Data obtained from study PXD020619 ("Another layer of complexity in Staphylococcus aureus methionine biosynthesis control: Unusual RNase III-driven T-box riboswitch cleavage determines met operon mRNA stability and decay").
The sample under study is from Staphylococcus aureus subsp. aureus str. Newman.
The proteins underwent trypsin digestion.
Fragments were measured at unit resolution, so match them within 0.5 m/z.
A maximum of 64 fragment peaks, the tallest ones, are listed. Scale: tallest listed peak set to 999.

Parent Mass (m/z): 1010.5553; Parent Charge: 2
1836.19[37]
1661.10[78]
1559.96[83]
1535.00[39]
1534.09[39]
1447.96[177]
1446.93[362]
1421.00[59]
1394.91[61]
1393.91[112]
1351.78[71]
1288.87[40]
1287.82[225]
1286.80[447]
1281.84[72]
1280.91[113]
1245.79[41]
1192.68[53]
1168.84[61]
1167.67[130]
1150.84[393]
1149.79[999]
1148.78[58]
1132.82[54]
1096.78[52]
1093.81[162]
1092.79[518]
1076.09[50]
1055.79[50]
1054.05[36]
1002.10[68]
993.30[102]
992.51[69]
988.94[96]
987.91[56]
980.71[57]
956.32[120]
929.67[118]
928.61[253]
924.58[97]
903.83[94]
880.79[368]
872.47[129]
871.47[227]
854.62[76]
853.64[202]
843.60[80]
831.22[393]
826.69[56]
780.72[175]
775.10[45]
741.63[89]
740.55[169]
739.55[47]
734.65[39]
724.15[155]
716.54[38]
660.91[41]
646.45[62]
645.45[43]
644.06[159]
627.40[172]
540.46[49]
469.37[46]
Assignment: FIVTLC[Carbamidomethyl]HGPAALLSAGINR[Label:13C(6)15N(4)] (0.50); else FIVTLC[Carbamidomethyl]HGPAALLSAGLNR[Label:13C(6)15N(4)] (0.50)
I/L variants: identical fragment masses.
Neutral mass: 2019.096 Da
Interpreted peaks for the first candidate:
- y4+, 469.37
- y5+, 540.46
- y6+, 627.40
- y13++, 644.06
- b6-H2O+, 716.54
- y14++, 724.15
- b6+, 734.65
- y7+, 740.55
- y7+ isotope, 741.63
- y15++, 780.72
- y16++, 831.22
- a7+, 843.60
- y8+, 853.64
- y8+ isotope, 854.62
- b7+, 871.47
- b7+ isotope, 872.47
- y17++, 880.79
- y9+, 924.58
- b8+, 928.61
- b8+ isotope, 929.67
- y11+, 1092.79
- y11+ isotope, 1093.81
- b10+, 1096.78
- y12-NH3+, 1132.82
- y12+, 1149.79
- y12+ isotope, 1150.84
- b11+, 1167.67
- b11+ isotope, 1168.84
- b12+, 1280.91
- b12+ isotope, 1281.84
- y13+, 1286.80
- y13+ isotope, 1287.82
- b13+, 1393.91
- b13+ isotope, 1394.91
- y14+, 1446.93
- y14+ isotope, 1447.96
- b15-H2O+, 1534.09
- b15-H2O+ isotope, 1535.00
- y15+, 1559.96
- y16+, 1661.10
- b18+, 1836.19